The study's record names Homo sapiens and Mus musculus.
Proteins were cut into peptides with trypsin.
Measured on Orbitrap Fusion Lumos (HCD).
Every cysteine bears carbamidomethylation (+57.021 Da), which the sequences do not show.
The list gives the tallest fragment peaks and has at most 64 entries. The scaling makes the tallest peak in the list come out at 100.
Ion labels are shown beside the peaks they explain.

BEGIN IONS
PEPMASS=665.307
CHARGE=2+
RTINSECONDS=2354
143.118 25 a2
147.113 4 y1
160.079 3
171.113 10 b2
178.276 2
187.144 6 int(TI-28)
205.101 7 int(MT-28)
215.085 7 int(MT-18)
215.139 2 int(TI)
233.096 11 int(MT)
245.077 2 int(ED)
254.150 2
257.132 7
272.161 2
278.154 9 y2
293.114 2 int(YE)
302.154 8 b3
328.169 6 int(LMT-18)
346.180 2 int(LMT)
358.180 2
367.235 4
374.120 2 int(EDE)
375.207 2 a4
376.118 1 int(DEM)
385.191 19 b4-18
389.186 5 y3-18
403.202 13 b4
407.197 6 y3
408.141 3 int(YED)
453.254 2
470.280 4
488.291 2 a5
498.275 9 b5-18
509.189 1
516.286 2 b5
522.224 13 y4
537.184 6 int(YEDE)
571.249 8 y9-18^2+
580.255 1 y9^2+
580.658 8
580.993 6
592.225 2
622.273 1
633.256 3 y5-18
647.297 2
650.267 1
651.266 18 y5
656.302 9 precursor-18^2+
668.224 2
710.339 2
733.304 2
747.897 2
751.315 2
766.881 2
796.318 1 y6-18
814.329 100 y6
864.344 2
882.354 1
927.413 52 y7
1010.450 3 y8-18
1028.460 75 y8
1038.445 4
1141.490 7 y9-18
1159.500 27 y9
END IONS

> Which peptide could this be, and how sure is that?
GLMTIYEDEMK (near certain)

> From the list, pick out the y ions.
y1, y2, y3, y4, y5, y6, y7, y8 and y9.

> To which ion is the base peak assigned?
The signal at m/z 814.329 is annotated y6: the last 6 residues (YEDEMK), charge 1+.

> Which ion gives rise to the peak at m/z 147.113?
The peak at m/z 147.113 is y1: the last residue (K), charge 1+.